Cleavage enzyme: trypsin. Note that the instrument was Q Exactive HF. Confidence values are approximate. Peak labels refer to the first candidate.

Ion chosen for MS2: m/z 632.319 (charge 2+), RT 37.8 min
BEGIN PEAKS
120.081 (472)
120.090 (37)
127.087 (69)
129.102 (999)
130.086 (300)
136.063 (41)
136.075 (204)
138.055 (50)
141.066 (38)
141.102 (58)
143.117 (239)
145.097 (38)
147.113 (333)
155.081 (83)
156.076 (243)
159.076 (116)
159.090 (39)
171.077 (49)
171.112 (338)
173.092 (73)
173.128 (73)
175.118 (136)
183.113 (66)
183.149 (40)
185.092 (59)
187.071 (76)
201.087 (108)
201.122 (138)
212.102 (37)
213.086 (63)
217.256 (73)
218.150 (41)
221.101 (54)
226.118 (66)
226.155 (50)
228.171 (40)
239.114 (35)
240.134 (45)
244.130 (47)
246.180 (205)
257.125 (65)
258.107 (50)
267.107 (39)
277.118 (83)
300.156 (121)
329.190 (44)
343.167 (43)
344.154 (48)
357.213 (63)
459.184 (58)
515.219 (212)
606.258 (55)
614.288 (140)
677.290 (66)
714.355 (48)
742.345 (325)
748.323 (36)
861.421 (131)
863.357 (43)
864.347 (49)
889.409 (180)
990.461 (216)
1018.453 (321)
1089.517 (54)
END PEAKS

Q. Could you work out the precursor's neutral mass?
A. 1262.623 Da, from (m/z − 1.00728) × 2.

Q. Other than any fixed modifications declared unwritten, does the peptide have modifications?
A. No, none.

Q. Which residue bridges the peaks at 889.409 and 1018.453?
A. The interval measures 129.044 and matches glutamate (E), residue mass 129.043.

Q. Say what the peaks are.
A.
147.113 → y1 +K
246.180 → y2 +V
187.071 → b2 +AD
343.167 → b3 +R
515.219 → b5 +GD
614.288 → b6 +V
742.345 → b7 +Q
889.409 → b8 +F
1018.453 → b9 +E
129.102 → y1-H2O
130.086 → y1-NH3
228.171 → y2-H2O
357.213 → y3-H2O
159.076 → a2
714.355 → a7
861.421 → a8
990.461 → a9
120.081 → immonium F

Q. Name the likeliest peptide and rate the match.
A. ADRGDVQFEVK
Confidence: 99%
Alternatives: none

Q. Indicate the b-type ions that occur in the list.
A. b2, b3, b5, b6, b7, b8 and b9.

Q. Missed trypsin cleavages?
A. n = 1; after R3.

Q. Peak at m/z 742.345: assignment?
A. m/z 742.345: b7, the first 7 residues (ADRGDVQ), charge 1+.

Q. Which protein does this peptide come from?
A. Uncharacterized protein (Aud_004161, A0A8E0QNU6, Aspergillus udagawae), residues 97 to 107; the same sequence is also encoded elsewhere (other genes: 6).